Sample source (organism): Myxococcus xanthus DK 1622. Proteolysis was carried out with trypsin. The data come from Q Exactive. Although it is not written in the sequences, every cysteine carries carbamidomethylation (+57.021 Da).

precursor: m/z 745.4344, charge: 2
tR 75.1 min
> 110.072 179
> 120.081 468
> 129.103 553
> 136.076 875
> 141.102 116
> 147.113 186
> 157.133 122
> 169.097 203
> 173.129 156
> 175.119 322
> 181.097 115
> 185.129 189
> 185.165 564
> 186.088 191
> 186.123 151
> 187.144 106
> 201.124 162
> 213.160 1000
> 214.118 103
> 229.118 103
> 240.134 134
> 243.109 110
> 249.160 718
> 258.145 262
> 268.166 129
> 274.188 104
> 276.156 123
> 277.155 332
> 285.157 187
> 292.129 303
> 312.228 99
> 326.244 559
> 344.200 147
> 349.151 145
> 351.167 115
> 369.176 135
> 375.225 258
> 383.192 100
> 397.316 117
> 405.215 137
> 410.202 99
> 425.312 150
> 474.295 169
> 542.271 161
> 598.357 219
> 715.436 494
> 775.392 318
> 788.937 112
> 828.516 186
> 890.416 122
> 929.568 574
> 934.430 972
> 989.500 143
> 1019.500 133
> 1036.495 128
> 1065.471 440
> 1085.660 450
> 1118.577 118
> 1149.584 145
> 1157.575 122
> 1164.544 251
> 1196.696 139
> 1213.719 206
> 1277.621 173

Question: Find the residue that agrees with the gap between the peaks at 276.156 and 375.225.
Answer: The two peaks differ by 99.069; this matches valine (V), residue mass 99.068.

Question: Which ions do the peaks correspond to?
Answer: 147.113 is y1 | 276.156 is y2 | 375.225 is y3 | 474.295 is y4 | 715.436 is y7 | 828.516 is y8 | 929.568 is y9 | 1085.660 is y11 | 1213.719 is y12 | 277.155 is b2 | 405.215 is b3 | 129.103 is y1-H2O | 258.145 is y2-H2O | 598.357 is y12-H2O(2+) | 1196.696 is b12-H2O | 249.160 is a2 | 285.157 is internal QGV | 312.228 is internal LVV | 349.151 is internal YQG | 136.076 is Y immonium

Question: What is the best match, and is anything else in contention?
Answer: IYQGVTLGALVVEK (almost certain)
Looks chimeric with: LVLVMPESMSVER (2+, m/z 745.39): 175.119 is y1 | 213.160 is b2 | 326.244 is b3 | 425.312 is b4 | 934.430 is y8 | 1065.471 is y9 | 1164.544 is y10 | 1277.621 is y11